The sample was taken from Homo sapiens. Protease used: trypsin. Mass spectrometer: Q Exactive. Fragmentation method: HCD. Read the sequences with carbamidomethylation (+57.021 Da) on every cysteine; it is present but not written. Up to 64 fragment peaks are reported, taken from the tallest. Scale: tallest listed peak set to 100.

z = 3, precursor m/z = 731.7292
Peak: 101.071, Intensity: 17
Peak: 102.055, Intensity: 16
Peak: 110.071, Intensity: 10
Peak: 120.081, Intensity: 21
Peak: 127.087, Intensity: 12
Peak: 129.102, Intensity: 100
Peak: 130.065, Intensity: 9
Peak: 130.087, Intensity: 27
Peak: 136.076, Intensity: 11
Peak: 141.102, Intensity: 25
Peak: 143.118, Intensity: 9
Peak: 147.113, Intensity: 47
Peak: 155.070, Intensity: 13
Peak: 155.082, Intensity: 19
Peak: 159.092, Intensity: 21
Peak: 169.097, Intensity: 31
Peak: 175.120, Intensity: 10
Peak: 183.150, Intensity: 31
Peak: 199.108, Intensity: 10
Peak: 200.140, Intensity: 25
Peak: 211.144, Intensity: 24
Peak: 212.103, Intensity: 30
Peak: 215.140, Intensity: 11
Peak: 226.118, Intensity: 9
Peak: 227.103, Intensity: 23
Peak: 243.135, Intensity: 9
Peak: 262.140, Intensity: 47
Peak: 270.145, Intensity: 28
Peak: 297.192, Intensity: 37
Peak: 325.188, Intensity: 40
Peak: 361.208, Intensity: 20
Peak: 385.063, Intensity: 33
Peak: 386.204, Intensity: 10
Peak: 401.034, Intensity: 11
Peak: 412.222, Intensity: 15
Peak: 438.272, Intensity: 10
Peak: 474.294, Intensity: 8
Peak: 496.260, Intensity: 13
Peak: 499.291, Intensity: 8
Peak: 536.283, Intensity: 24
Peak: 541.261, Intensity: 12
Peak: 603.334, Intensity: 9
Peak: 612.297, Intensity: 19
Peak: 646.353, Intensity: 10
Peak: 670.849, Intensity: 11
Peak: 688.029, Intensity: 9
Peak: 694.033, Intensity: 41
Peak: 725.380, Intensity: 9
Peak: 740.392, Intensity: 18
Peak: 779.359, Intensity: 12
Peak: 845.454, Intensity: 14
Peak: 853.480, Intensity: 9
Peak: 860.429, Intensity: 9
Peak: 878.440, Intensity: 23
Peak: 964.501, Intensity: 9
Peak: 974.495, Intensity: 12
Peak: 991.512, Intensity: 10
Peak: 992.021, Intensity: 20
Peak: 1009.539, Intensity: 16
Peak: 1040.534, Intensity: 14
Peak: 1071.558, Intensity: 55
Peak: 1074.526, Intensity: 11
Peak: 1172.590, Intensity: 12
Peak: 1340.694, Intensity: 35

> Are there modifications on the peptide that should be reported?
Yes, modified as follows: deamidation on Q16.

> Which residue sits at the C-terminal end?
Lysine, symbol K.

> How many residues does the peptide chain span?
Residues: 21.

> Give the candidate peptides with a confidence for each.
IPGGLSEAKPATPEIQ(deam)EIVDK
Match probability: 0.98
Not ruled out: none

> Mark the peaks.
Imm-E	102.055
internal PG-CO	127.087
y1-H2O+	129.102
y1-NH3+	130.087
internal PA-CO	141.102
y1+	147.113
internal PG	155.082
internal PA	169.097
a2+	183.150
internal TP	199.108
internal AK	200.140
b2+	211.144
internal PGG	212.103
internal EI-CO	215.140
internal PE	227.103
internal EI	243.135
y2+	262.140
internal PAT	270.145
a4+	297.192
b4+	325.188
y3+	361.208
b5+	438.272
y4+	474.294
y9++	536.283
internal PGGLSE	541.261
y5+	603.334
y12++	670.849
y20+++	694.033
b8+	725.380
y7+	845.454
b9+	853.480
b17++	860.429
y16++	878.440
y8+	974.495
y19++	992.021
y20++	1040.534
y9+	1071.558
y10+	1172.590
y12+	1340.694